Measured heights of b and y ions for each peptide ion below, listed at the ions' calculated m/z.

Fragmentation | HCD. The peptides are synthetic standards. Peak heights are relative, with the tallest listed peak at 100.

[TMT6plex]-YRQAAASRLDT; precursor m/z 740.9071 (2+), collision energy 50
120.07|30 (y1)
235.09|17 (y2)
393.23|100 (b1)
445.76|17 (b6^2)
489.27|17 (b7^2)
549.33|91 (b2)
567.32|13 (b8^2)
662.35|13 (y6)
748.43|13 (b4)
804.42|11 (y8)
819.47|26 (b5)
890.50|15 (b6)
977.54|52 (b7)

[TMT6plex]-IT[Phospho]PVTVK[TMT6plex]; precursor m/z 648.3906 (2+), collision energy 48
343.25|61 (b1)
376.28|100 (y1)
475.34|36 (y2)
576.39|46 (y3)
675.46|7 (y4)
772.51|25 (y5)

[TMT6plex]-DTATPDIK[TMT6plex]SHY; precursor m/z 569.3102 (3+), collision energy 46
182.08|2 (y1)
319.14|22 (y2)
345.20|45 (b1)
406.17|5 (y3)
446.24|79 (b2)
517.28|100 (b3)
618.33|60 (b4)
650.88|10 (b8^2)
763.43|7 (y4)
830.41|56 (b6)
876.51|3 (y5)
943.49|5 (b7)
991.54|4 (y6)
1088.59|3 (y7)

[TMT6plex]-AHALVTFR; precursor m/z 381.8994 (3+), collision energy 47
175.12|41 (y1)
219.64|35 (b2^2)
255.16|2 (b3^2)
301.21|100 (b1)
322.19|8 (y2)
423.24|11 (y3)
438.27|55 (b2)
509.30|8 (b3)
522.30|7 (y4)
635.39|1 (y5)

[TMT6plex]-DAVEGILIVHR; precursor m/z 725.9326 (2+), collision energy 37
175.12|92 (y1)
312.18|14 (y2)
345.20|48 (b1)
411.25|11 (y3)
416.23|36 (b2)
515.30|27 (b3)
524.33|7 (y4)
637.41|9 (y5)
644.35|34 (b4)
701.37|49 (b5)
750.50|5 (y6)
807.52|52 (y7)
814.45|79 (b6)
927.53|100 (b7)
936.56|39 (y8)
1035.63|27 (y9)
1040.62|58 (b8)
1106.67|70 (y10)
1139.69|34 (b9)